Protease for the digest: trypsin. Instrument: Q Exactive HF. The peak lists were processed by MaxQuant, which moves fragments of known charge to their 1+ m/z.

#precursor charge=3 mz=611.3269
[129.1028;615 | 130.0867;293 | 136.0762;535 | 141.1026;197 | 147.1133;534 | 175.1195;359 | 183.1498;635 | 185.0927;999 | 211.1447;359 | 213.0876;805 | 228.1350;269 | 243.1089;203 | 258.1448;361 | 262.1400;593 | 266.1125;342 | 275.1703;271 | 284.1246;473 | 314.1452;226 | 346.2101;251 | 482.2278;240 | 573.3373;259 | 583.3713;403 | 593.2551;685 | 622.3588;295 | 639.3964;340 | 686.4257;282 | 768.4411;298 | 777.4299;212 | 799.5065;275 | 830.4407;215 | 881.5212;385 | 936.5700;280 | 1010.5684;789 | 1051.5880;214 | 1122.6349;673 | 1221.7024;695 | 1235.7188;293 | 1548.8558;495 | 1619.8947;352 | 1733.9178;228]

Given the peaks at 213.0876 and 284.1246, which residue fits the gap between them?
Here the gap is 71.0370, a match for alanine (A) with its residue mass of 71.0371.

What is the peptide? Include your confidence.
DPAGGQALADHLLNLAQK, very high

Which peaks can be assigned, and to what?
147.1133: y1 +K; 275.1703: y2 +Q; 346.2101: y3 +A; 573.3373: y5 +NL; 686.4257: y6 +L; 799.5065: y7 +L; 936.5700: y8 +H; 1051.5880: y9 +D; 1122.6349: y10 +A; 1235.7188: y11 +L; 1548.8558: y15; 1619.8947: y16 +A; 213.0876: b2 +DP; 284.1246: b3 +A; 129.1028: y1-H2O; 130.0867: y1-NH3; 258.1448: y2-NH3; 266.1125: b3-H2O; 185.0927: a2; 228.1350: internal LN; 243.1089: internal GGQ; 314.1452: internal AGGQ

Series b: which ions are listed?
b2 and b3.

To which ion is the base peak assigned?
m/z 185.0927 corresponds to a2, i.e. the first 2 residues (DP), charge 1+, minus CO.

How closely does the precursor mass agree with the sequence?
Theoretical m/z = 611.3269, thus error = 0.0 ppm.

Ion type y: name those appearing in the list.
y1, y2, y3, y5, y6, y7, y8, y9, y10, y11, y15 and y16.